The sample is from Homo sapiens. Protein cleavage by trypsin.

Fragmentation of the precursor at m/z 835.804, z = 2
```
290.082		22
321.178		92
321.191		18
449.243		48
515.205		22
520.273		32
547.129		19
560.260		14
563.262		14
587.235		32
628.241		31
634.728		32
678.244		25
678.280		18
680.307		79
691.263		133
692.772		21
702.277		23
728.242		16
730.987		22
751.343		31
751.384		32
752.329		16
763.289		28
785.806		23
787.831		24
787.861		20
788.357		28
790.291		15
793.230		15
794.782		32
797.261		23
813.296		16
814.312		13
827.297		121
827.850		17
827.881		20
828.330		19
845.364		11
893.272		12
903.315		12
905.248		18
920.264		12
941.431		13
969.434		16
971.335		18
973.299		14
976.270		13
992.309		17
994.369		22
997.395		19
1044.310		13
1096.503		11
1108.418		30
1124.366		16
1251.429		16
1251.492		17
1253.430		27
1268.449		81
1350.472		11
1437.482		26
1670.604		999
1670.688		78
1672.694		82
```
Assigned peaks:
* 290.082 = b(2)
* 321.178 = y(3)
* 449.243 = y(4)
* 520.273 = y(5)
* 634.728 = y(10)++
* 680.307 = y(6)
* 691.263 = y(11)++
* 751.343 = y(7)
* 827.297 = p-NH3++
* 920.264 = b(6)
* 973.299 = b(7)-H2O
* 994.369 = y(8)
* 1108.418 = y(9)
* 1251.429 = y(10)-NH3
* 1268.449 = y(10)
* 1437.482 = b(11)
* 1670.604 = p
Peptide call: C(cam)ELC(cam)NY(ph)AC(cam)AQSSK (confident, 99%)
Modifications: carbamidomethylation on C1, carbamidomethylation on C4, phosphorylation on Y6 and carbamidomethylation on C8; Chemical formula: C62H100N19O27PS3; Matched intensity: 64%; Order not shown by the fragments: C1-E2, S12-K13